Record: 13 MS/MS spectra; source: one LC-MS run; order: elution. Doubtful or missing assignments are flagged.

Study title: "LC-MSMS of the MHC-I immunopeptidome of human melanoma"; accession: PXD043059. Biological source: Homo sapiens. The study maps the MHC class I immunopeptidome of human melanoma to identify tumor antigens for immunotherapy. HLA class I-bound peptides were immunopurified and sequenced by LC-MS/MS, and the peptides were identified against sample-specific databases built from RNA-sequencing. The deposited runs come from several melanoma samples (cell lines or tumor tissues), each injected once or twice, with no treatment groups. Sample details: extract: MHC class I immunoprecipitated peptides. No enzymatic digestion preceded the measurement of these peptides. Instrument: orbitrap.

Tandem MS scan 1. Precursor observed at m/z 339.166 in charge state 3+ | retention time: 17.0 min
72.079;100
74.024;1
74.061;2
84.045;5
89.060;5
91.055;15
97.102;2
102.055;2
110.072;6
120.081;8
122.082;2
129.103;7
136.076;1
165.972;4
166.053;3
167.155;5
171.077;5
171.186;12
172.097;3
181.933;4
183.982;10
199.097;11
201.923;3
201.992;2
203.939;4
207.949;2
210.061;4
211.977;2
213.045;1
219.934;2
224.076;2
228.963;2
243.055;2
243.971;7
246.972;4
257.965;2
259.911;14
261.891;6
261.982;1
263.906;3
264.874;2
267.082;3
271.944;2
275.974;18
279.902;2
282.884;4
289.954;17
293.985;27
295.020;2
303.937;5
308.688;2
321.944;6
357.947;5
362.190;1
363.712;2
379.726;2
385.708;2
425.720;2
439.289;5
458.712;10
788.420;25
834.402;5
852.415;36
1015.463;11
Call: no peptide assigned

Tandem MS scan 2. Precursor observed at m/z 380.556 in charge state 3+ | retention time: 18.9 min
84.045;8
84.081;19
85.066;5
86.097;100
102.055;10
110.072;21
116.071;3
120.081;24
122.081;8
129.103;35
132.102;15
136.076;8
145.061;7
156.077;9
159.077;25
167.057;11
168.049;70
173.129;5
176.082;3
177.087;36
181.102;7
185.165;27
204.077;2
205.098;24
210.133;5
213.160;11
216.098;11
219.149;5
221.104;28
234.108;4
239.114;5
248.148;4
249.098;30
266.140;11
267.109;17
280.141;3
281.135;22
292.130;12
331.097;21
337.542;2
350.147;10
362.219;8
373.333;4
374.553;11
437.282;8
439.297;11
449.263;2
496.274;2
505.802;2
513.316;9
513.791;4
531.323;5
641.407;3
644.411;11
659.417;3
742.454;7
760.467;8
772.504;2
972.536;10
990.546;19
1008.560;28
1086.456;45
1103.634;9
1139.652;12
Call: EHTKERVKL, 0.95
Monoisotopic mass: 1138.6459 Da
Matched intensity: 37%
Stretches of unproven order: E5-K8
Peak assignments: y1 (132.102); y5 (644.411); y6 (772.504); y7^2 (437.282); y8^3 (337.542); b2 (267.109); b8 (1008.560); b2-18 (249.098); b3-18 (350.147); b8-18 (990.546); b8-17^2 (496.274); a1 (102.055); a2 (239.114); parent-18^3 (374.553); parent (1139.652); KERV internal (513.316); Imm-E-18 (84.045); Imm-K-17 (84.081); Imm-L/I (86.097); Imm-H (110.072)

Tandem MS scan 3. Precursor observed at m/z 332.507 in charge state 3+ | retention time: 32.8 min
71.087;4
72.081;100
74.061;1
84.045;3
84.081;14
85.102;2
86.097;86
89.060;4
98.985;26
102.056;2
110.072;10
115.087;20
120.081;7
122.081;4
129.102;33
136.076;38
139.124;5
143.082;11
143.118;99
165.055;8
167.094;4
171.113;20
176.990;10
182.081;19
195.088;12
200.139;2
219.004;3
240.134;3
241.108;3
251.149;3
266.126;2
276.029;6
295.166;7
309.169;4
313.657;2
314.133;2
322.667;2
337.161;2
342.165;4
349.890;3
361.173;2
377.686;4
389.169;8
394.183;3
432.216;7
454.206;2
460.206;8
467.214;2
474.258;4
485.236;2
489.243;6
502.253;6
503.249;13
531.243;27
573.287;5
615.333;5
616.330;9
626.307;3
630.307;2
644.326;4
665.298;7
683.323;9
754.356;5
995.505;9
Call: unidentified

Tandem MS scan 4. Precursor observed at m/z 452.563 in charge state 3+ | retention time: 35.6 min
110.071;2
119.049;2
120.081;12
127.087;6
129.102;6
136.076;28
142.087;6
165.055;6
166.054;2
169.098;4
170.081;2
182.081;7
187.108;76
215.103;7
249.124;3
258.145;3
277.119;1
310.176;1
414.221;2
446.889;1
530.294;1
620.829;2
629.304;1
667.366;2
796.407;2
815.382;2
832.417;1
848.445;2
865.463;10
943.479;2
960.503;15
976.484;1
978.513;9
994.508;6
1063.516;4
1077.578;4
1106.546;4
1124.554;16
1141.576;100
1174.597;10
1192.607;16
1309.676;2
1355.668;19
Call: DVFEGRRGEKY, 0.95
Monoisotopic mass: 1354.6630 Da
Matched intensity: 75%
Stretches of unproven order: G5-E9
Peak assignments: y1 (182.081); y2 (310.176); y7 (865.463); y8 (994.508); y9 (1141.576); y10^2 (620.829); y10^3 (414.221); b2 (215.103); b10 (1174.597); y7-17 (848.445); y9-17 (1124.554); a2 (187.108); parent-17^3 (446.889); parent (1355.668); FE-28 internal (249.124); EK internal (258.145); FE internal (277.119); Imm-F (120.081); Imm-Y (136.076)

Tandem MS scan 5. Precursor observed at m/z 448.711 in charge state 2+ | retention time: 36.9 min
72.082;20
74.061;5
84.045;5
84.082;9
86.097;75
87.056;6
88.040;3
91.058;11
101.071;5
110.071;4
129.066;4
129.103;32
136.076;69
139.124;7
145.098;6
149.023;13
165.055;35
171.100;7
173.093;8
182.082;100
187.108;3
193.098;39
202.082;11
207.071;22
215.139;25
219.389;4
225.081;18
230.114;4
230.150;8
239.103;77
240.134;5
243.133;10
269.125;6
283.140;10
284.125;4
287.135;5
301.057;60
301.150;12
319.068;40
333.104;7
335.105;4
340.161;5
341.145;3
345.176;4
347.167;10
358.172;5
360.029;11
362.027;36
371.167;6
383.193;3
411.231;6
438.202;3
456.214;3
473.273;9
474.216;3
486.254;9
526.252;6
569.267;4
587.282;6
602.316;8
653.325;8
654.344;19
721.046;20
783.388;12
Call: NSVGQTAGY, 0.98
Monoisotopic mass: 895.4036 Da
Matched intensity: 36%
Stretches of unproven order: N1-S2, Q5-T6
Peak assignments: y1 (182.082); y2 (239.103); b2 (202.082); b3 (301.150); b4 (358.172); b6 (587.282); b3-18 (283.140); b3-17 (284.125); b4-18 (340.161); b4-17 (341.145); b6-18 (569.267); a1 (87.056); TAG internal (230.114); GQT-18 internal (269.125); GQT internal (287.135); Imm-V (72.082); Imm-T (74.061); Imm-Q-17 (84.045); Imm-Q (101.071); Imm-Y (136.076)

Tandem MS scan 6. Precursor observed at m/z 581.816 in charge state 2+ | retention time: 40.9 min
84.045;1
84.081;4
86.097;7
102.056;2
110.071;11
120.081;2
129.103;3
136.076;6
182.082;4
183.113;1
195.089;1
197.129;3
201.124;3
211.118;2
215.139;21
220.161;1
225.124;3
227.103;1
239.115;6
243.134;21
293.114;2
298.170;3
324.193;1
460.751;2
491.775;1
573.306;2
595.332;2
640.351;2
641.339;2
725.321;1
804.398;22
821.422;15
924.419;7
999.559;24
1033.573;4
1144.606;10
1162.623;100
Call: EIVPETRRY, 0.99
Monoisotopic mass: 1161.6142 Da
Matched intensity: 72%
Stretches of unproven order: P4-E5, T6-R8
Peak assignments: y1 (182.082); y4 (595.332); y4^2 (298.170); y6 (821.422); y7^2 (460.751); y8 (1033.573); b2 (243.134); y6-17 (804.398); b2-18 (225.124); b3-18 (324.193); a1 (102.056); a2 (215.139); parent-17^2 (573.306); parent (1162.623); PETRR internal (640.351); Imm-E-18 (84.045); Imm-L/I (86.097); Imm-Y (136.076)

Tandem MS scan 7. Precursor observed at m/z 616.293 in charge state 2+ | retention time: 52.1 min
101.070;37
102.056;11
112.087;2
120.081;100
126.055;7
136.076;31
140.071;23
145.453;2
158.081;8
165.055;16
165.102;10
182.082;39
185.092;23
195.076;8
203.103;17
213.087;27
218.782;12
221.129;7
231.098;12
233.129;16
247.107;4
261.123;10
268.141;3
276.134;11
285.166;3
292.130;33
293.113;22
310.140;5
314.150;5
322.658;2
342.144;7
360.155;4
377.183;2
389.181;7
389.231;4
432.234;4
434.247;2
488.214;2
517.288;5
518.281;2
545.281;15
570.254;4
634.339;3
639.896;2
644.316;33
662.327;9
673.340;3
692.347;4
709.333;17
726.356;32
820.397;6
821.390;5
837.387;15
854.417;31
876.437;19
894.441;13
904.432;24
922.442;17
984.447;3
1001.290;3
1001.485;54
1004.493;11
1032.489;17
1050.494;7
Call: ETFQRPYQY, 0.99
Monoisotopic mass: 1230.5669 Da
Matched intensity: 77%
Stretches of unproven order: E1-T2, P6-Y7
Peak assignments: y1 (182.082); y2 (310.140); y4 (570.254); y5 (726.356); y6 (854.417); y7 (1001.485); b2 (231.098); b5 (662.327); b7 (922.442); b8 (1050.494); y2-18 (292.130); y2-17 (293.113); y5-17 (709.333); y6-17 (837.387); b2-18 (213.087); b3-18 (360.155); b4-18 (488.214); b5-18 (644.316); b5-18^2 (322.658); b7-18 (904.432); b8-18 (1032.489); a1 (102.056); a2 (203.103); a7 (894.441); PY-28 internal (233.129); PY internal (261.123); FQ internal (276.134); QR internal (285.166); TFQ internal (377.183); PYQ internal (389.181); FQR internal (432.234); QRPY internal (545.281); Imm-Q (101.070); Imm-R-17 (112.087); Imm-F (120.081); Imm-Y (136.076)

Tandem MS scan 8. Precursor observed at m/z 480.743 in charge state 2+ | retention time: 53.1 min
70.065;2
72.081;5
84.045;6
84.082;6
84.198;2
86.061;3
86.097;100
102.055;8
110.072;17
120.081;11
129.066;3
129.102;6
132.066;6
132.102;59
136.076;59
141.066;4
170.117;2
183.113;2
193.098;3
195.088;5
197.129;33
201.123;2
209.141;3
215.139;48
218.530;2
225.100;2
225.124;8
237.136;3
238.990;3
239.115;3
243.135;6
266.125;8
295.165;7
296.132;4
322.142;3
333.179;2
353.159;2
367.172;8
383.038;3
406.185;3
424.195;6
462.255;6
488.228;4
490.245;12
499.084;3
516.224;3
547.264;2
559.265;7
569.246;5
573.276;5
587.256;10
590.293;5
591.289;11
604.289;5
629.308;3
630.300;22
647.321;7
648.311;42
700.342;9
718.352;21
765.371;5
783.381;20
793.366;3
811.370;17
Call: ELAGHTGYL, 0.95
Monoisotopic mass: 959.4712 Da
Matched intensity: 69%
Stretches of unproven order: E1-L2, H5-G7
Peak assignments: y1 (132.102); y2 (295.165); y5 (590.293); y6 (647.321); y7 (718.352); b2 (243.135); y6-18 (629.308); y7-18 (700.342); b2-18 (225.124); b5-18 (490.245); b6-18 (591.289); b7-18 (648.311); b8-18 (811.370); a1 (102.055); a2 (215.139); AG internal (129.066); GH internal (195.088); HT internal (239.115); AGH internal (266.125); TGY internal (322.142); GHTG internal (353.159); AGHT internal (367.172); Imm-E-18 (84.045); Imm-L/I (86.097); Imm-H (110.072); Imm-Y (136.076)

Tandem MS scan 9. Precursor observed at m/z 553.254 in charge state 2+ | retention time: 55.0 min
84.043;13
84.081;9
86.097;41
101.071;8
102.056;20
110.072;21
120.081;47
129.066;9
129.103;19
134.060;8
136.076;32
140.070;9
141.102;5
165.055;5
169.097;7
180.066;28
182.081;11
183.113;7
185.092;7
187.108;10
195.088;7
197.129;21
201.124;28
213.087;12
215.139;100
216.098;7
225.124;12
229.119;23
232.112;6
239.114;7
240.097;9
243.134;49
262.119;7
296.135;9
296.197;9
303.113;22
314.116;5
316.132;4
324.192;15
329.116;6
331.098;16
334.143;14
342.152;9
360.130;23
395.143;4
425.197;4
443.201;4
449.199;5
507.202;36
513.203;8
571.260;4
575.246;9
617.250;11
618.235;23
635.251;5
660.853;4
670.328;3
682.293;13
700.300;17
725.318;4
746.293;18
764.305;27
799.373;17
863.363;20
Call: ELVEQFGHM(+15.99), 0.99
Monoisotopic mass: 1104.4910 Da
Matched intensity: 62%
Stretches of unproven order: E1-L2, H8-M9
Peak assignments: y2 (303.113); y3 (360.130); y4 (507.202); y5 (635.251); y6 (764.305); y7 (863.363); b2 (243.134); y2-64 (239.114); y3-64 (296.135); y4-64 (443.201); y5-64 (571.260); y5-17 (618.235); y6-64 (700.300); y6-18 (746.293); y7-64 (799.373); b2-18 (225.124); b3-18 (324.192); a1 (102.056); a2 (215.139); GH internal (195.088); VE-28 internal (201.124); VE internal (229.119); Imm-L/I (86.097); Imm-Q (101.071); Imm-H (110.072); Imm-F (120.081)

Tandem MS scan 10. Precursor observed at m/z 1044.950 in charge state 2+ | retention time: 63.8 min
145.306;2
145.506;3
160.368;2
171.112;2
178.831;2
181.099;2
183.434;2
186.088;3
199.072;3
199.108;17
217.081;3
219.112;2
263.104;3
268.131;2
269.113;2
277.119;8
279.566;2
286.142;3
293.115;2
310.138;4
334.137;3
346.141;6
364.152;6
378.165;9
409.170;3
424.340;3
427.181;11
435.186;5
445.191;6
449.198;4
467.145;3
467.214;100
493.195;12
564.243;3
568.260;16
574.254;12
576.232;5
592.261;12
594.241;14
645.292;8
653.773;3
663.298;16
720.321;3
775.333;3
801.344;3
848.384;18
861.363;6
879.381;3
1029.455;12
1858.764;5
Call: none found

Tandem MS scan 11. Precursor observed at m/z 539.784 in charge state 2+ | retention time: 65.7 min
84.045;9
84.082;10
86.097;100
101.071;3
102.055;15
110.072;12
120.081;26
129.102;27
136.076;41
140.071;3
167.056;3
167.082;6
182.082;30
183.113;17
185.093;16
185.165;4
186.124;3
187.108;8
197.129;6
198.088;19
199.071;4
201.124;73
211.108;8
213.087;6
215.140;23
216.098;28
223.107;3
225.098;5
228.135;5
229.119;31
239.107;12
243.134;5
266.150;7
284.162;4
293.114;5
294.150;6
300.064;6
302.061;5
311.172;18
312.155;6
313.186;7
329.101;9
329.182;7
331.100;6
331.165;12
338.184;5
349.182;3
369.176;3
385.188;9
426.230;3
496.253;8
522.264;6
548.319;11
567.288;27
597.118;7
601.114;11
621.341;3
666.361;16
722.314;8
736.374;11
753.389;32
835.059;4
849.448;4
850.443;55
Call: DIPSVAFSSR, 0.95
Monoisotopic mass: 1077.5455 Da
Matched intensity: 47%
Stretches of unproven order: D1-I2, S8-R10
Peak assignments: y3 (349.182); y4 (496.253); y5 (567.288); y6 (666.361); y7 (753.389); y8 (850.443); b2 (229.119); b2-18 (211.108); a2 (201.124); PS-18 internal (167.082); PS internal (185.093); SV internal (187.108); PSV-18 internal (266.150); PSV internal (284.162); Imm-L/I (86.097); Imm-F (120.081)

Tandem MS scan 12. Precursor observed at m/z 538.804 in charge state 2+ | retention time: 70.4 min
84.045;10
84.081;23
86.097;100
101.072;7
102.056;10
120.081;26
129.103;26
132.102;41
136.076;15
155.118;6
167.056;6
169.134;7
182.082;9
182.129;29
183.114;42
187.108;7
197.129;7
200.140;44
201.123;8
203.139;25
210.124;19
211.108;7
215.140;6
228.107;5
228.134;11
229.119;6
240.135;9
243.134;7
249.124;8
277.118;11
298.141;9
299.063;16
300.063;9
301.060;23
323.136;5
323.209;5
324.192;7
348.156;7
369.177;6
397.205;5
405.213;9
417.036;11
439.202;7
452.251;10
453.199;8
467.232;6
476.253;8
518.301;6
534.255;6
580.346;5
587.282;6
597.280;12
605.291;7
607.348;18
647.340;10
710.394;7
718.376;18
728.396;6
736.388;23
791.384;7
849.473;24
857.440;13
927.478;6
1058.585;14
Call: QVIEKFEAL, 0.99
Monoisotopic mass: 1075.5914 Da
Matched intensity: 59%
Stretches of unproven order: Q1-V2, K5-E7
Peak assignments: y1 (132.102); y2 (203.139); y5 (607.348); y6 (736.388); y7 (849.473); b2 (228.134); y6-18 (718.376); b2-18 (210.124); b2-17 (211.108); b3-18 (323.209); b3-17 (324.192); b4-18 (452.251); b5-18 (580.346); b6-17 (728.396); b7-17 (857.440); a1 (101.072); a2 (200.140); IE-28 internal (215.140); IE internal (243.134); FE-28 internal (249.124); FE internal (277.118); FEA internal (348.156); EKF internal (405.213); KFEA internal (476.253); IEKF internal (518.301); EKFE internal (534.255); Imm-E-18 (84.045); Imm-K-17 (84.081); Imm-L/I (86.097); Imm-E (102.056); Imm-F (120.081)

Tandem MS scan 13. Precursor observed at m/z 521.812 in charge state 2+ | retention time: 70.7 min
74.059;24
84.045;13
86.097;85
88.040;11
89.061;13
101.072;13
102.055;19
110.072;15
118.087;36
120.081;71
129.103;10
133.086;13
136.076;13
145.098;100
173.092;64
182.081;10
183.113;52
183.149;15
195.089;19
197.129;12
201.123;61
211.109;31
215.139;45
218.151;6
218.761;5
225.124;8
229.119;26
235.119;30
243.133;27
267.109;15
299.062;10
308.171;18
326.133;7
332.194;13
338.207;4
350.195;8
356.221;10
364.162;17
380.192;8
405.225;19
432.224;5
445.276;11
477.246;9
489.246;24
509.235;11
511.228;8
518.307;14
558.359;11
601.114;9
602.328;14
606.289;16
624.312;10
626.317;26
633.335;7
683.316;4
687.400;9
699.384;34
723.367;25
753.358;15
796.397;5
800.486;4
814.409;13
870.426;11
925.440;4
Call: EIIEIINKA, 0.95
Monoisotopic mass: 1041.6070 Da
Matched intensity: 26%
Stretches of unproven order: E1-I2, K8-A9
Peak assignments: y2 (218.151); y3 (332.194); y4 (445.276); y5 (558.359); y6 (687.400); y7 (800.486); b2 (243.133); b3 (356.221); y2-17 (201.123); b2-18 (225.124); b3-18 (338.207); a1 (102.055); a2 (215.139); Imm-E-18 (84.045); Imm-L/I (86.097)